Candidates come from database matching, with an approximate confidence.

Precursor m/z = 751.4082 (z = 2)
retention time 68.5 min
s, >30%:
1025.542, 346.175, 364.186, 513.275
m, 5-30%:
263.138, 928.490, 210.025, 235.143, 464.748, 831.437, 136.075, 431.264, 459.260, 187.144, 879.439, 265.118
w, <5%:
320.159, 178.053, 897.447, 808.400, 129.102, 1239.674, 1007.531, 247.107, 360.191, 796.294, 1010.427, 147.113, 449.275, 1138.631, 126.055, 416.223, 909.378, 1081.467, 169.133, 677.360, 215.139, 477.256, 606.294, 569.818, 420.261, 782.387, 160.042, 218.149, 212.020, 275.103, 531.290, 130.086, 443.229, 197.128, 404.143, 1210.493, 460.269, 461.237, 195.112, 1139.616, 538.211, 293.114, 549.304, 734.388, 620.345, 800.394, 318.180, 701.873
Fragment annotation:
147.113 → y1 +K
218.149 → y2 +A
606.294 → y5 +EQM
734.388 → y6 +K
831.437 → y7 +P
416.223 → y7^2+
928.490 → y8 +P
464.748 → y8^2+
1025.542 → y9 +P
513.275 → y9^2+
1138.631 → y10 +I
569.818 → y10^2+
1239.674 → y11 +T
620.345 → y11^2+
701.873 → y12^2+ +Y
263.138 → b2 +VY
364.186 → b3 +T
129.102 → y1-18
130.086 → y1-17
1007.531 → y9-18
346.175 → b3-18
459.260 → b4-18
235.143 → a2
187.144 → internal TI-28
195.112 → internal PP
197.128 → internal TI-18
215.139 → internal TI
247.107 → internal YT-18
265.118 → internal YT
420.261 → internal PPPK
549.304 → internal PPPKE
677.360 → internal PPPKEQ
136.075 → immonium Y
Best candidate: VYTIPPPKEQMAK
Confidence in the match: 99%
Modified residues: none | Mass error: +0.5 ppm | Intensity explained: 81% | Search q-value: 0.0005 | Neutral mass: 1500.802 Da

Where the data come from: Organisms in this study: Homo sapiens and Mus musculus. Digestion of the proteins employed trypsin. The measurements were made on Q Exactive.